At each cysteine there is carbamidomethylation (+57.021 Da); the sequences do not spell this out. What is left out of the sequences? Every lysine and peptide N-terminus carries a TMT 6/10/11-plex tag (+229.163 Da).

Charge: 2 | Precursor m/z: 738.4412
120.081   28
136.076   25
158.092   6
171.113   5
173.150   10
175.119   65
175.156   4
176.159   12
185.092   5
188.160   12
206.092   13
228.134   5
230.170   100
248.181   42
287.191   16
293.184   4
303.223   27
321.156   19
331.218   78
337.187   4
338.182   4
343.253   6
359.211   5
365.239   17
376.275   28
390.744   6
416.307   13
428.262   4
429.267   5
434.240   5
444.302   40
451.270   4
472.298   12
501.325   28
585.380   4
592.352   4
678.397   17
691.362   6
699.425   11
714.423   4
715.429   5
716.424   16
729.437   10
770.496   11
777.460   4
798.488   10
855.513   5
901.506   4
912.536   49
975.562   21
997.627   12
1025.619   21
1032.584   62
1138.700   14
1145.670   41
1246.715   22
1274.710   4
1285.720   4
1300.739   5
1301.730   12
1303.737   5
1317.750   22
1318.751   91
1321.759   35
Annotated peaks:
175.119 y(1)
338.182 y(2)
451.270 y(3)
678.397 y(6)
777.460 y(7)
975.562 y(9)
1032.584 y(10)
1145.670 y(11)
331.218 b(1)
444.302 b(2)
501.325 b(3)
699.425 b(5)
798.488 b(6)
855.513 b(7)
912.536 b(8)
1025.619 b(9)
1138.700 b(10)
158.092 y(1)-NH3
321.156 y(2)-NH3
434.240 y(3)-NH3
303.223 a(1)
416.307 a(2)
770.496 a(6)
997.627 a(9)
729.437 prec-H2O²⁺
171.113 internal-LG
228.134 internal-GGL
136.076 immonium Y
230.170 intact tag
Proposed peptides:
1. TLGPTVGGLLYR (prob. 99%)
Modifications: only the fixed ones
Chemical formula: C65[13C]4H115N16[15N]O18
Precursor error: -2.2 ppm
Explained intensity: 60%
Bond coverage: 10 of 11
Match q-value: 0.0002
Protein match: Solute carrier family 67 member A1 (SLC67A1, Q96BI1)
Organism: Homo sapiens
Observed mass: 1474.868 Da
Order not fixed by the main ion series: P4-T5

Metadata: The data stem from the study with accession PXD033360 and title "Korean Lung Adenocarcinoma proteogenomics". Source organism: Homo sapiens. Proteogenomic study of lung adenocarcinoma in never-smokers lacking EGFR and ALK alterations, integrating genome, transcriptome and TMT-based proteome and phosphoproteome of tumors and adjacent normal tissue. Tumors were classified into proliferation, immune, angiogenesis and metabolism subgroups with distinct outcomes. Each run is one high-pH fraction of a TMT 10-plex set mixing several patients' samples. Recorded for this sample: material: lung tissue; clinical group: never-smoker lung adenocarcinoma without EGFR or ALK alteration; extract: tryptic peptides, high-pH reversed-phase fraction, global proteome; fraction: 19. Proteolytic enzyme: trypsin. Setup: Q Exactive, HCD.